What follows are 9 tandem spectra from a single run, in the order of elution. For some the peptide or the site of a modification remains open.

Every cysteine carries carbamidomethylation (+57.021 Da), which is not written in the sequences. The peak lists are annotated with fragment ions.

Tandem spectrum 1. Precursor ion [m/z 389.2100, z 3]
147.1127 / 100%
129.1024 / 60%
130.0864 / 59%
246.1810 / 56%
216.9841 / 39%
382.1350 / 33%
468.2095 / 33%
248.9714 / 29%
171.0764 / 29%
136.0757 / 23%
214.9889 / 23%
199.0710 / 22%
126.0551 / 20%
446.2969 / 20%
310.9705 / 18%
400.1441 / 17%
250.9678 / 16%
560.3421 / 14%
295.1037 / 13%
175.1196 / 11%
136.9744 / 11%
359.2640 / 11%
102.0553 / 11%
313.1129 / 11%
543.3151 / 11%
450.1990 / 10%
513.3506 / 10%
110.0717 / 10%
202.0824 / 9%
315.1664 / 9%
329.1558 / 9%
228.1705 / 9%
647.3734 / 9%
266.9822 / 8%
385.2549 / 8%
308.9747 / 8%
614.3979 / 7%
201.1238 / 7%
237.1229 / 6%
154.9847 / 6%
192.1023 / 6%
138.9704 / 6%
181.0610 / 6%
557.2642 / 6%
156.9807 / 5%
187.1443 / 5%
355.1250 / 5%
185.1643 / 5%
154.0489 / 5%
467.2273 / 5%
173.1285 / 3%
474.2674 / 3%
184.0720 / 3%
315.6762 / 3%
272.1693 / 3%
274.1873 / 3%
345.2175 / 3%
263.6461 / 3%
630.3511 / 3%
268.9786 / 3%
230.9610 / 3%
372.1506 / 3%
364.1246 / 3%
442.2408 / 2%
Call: no reliable match
Observed mass: 1164.608 Da

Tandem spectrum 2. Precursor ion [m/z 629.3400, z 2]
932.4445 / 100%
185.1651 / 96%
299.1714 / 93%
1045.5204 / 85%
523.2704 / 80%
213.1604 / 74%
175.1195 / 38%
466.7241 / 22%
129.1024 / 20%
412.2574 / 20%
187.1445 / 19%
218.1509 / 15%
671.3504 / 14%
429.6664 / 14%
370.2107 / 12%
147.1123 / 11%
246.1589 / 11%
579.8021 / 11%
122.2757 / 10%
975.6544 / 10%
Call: no peptide assigned
Observed mass: 1256.665 Da

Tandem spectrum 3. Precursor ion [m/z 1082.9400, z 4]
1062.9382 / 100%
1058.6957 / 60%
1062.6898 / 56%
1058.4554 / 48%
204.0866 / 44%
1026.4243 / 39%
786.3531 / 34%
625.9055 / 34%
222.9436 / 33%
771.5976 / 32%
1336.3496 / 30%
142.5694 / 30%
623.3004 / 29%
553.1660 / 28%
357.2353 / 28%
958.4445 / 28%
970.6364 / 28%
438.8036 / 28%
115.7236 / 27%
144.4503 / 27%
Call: unknown
Observed mass: 4327.731 Da

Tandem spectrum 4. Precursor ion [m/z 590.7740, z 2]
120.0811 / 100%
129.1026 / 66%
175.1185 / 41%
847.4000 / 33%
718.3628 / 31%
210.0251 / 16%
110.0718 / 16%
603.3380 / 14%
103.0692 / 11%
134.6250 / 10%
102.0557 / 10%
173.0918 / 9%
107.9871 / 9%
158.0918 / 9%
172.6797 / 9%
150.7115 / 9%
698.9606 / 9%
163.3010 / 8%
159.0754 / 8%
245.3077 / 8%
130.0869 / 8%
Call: unknown
Observed mass: 1179.533 Da

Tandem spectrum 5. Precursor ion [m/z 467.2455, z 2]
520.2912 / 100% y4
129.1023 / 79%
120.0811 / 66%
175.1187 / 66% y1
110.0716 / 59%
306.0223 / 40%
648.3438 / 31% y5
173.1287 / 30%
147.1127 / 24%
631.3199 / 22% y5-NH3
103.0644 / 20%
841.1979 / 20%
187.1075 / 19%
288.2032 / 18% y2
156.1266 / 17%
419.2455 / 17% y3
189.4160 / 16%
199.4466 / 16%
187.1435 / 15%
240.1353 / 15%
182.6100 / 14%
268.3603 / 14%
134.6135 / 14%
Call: GDLQTMLR [fairly high]
Mods: none; Chemical formula: C38H68N12O13S; Share of listed intensity explained: 35%; Observed mass: 932.476 Da

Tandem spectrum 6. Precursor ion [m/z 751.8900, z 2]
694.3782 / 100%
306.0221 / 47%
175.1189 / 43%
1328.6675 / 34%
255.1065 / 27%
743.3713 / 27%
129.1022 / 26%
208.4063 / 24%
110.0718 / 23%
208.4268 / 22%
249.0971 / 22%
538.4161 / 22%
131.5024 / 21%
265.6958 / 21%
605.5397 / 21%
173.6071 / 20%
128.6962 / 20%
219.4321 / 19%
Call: no confident match
Observed mass: 1501.765 Da

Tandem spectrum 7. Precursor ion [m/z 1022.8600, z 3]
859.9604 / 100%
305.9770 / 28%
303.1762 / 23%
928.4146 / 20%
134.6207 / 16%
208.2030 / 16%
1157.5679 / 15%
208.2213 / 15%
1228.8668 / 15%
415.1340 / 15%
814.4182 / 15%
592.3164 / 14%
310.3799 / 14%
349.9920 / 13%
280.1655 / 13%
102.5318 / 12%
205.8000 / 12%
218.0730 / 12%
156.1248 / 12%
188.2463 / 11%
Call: unidentified
Observed mass: 3065.558 Da

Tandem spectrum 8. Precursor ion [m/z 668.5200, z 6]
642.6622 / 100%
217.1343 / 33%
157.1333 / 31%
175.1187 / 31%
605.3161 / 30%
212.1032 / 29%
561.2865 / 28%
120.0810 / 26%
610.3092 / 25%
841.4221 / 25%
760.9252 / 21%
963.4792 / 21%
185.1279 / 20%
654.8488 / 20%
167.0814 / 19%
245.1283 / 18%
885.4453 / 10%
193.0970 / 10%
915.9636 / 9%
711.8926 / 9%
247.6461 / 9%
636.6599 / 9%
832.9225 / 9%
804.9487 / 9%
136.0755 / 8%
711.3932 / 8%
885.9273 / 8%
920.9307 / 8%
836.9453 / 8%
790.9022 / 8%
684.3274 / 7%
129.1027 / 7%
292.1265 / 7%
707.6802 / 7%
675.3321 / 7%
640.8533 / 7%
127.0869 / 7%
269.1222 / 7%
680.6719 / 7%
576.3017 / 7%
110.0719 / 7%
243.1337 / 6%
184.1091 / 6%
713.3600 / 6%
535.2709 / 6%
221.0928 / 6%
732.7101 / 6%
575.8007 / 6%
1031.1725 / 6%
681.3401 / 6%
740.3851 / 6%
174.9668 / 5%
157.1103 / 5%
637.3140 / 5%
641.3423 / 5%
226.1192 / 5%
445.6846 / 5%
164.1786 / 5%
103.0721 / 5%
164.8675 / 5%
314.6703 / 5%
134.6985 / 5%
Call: unknown
Observed mass: 4005.076 Da

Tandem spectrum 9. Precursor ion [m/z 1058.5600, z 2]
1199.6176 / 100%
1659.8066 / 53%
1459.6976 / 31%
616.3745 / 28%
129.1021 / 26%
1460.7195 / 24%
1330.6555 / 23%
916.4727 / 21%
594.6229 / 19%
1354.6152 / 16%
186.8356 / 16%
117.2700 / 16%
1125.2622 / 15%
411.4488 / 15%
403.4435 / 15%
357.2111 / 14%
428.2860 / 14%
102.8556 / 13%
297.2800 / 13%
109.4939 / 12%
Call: none found
Observed mass: 2115.105 Da

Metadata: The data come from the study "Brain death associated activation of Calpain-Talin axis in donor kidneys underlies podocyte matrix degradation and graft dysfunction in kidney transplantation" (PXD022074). The sample analysed here came from Homo sapiens. The study asks whether proteolytic degradation of podocyte cytoskeletal proteins in kidneys donated after brain death relates to post-transplant graft dysfunction. Pooled donor kidney biopsies from suboptimal and good outcome groups were separated by SDS-PAGE, and gel lanes were cut into slices for protein topography and migration analysis (PROTOMAP). Each pool was run in two aliquot lanes. Proteins were digested with trypsin. Spectrometer: Q Exactive HF.